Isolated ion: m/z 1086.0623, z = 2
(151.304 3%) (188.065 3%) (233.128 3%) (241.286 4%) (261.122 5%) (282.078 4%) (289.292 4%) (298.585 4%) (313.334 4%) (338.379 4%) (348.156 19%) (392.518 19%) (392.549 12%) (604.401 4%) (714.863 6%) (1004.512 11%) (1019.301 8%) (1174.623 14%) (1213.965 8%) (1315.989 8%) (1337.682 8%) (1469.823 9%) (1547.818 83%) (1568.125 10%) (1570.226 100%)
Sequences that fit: {"SPYLYPLYGLGELPQSFAR": "probable"}
Precursor error: +0.1 ppm | Bonds covered: 5 of 18
What each peak is: 348.156 -> b3, 1004.512 -> y9, 1174.623 -> y11, 1337.682 -> y12, 1547.818 -> y14

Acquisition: The biological material was derived from Schistosoma mansoni. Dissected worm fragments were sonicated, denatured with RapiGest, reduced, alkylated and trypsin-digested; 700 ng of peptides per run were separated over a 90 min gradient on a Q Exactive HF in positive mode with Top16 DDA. The sample: material: esophageal fragment of adult worm; time: adult, 45 days after mouse infection. Enzyme: trypsin. MS used: Q Exactive HF.